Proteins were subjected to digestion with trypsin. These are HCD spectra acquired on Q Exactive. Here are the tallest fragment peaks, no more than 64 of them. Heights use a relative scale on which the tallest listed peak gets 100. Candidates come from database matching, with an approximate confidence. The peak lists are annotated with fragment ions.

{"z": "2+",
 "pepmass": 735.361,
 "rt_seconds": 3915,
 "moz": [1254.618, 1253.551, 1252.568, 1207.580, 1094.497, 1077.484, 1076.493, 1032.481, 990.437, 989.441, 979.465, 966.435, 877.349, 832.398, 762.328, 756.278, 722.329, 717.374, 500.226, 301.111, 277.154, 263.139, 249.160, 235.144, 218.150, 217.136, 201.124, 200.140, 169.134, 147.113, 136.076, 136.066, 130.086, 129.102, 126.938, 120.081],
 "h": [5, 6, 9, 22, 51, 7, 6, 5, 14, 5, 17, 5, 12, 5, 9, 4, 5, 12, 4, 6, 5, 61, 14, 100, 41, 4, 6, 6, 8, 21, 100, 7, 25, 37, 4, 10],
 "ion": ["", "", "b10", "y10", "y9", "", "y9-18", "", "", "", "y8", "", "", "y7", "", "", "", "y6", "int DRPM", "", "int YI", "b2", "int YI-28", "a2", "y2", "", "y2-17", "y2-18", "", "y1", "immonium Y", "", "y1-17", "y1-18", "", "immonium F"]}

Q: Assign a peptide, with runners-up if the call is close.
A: VYIN(+0.98)FDRPMDAK - 99%

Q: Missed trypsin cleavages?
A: Count: 0.